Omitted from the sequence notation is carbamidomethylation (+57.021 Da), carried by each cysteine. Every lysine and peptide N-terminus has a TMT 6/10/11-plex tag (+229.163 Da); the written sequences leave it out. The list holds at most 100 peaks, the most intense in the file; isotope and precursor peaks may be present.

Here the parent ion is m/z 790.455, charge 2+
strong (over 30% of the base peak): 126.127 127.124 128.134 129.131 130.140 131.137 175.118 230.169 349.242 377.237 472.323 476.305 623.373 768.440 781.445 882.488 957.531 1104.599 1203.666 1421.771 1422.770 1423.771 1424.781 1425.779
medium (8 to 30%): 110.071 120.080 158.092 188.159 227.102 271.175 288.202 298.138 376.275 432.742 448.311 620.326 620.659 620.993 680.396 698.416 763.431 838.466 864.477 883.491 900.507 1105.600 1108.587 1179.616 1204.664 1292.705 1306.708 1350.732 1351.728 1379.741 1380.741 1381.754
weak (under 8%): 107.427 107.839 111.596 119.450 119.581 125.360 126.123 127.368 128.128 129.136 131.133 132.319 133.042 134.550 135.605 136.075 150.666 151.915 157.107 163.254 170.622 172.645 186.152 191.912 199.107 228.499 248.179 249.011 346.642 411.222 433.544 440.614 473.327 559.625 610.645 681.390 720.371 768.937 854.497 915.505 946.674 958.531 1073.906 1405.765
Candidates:
1) FVFGTTPEAILR (secure, 99%)
Chemical formula: C72[13C]4H119N16[15N]O19
Theoretical neutral mass: 1578.8973 Da
Matched intensity: 69%
Cleavages seen: 10 of 11
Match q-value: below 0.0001
Protein match: Thrombospondin 1 (THBS1, A0ABI7YQD1)
Location: 217-228
Taxon: Felis catus
Observed mass: 1578.895 Da
Fragment ions:
127.12 → reporter
230.17 → tag ion
377.24 → b1
1104.60 → y10
131.14 → reporter
1203.67 → y11
476.31 → b2
126.13 → reporter
882.49 → b6
130.14 → reporter
472.32 → y4
175.12 → y1
349.24 → a1
957.53 → y9
781.45 → b5
128.13 → reporter
623.37 → b3
129.13 → reporter
298.14 → internal-PEA
680.40 → b4
1108.59 → b8
1179.62 → b9
448.31 → a2
698.42 → y6
1105.60 → y10 isotope
864.48 → b6-H2O
1204.66 → y11 isotope
227.10 → internal-PE
271.18 → y2-NH3
158.09 → y1-NH3
900.51 → y8
763.43 → b5-H2O
288.20 → y2
1292.71 → b10
120.08 → imm F
883.49 → b6 isotope
411.22 → internal-PEAI
199.11 → internal-TP
473.33 → y4 isotope
958.53 → y9 isotope
681.39 → y6-NH3
129.14 → reporter
854.50 → a6
131.13 → reporter
157.11 → y1-H2O
126.12 → reporter
128.13 → reporter

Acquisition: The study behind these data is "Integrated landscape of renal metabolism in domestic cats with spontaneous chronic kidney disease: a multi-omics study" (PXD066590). Sampled organism(s): Felis catus. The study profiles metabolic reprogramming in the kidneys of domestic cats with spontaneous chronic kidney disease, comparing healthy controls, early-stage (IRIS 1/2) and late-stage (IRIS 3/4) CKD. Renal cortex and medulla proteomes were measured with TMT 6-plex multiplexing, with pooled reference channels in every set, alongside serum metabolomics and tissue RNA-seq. Experimental condition: material: kidney cortex. The peptides come from proteins digested with trypsin. Instrument of acquisition: Orbitrap Fusion Lumos.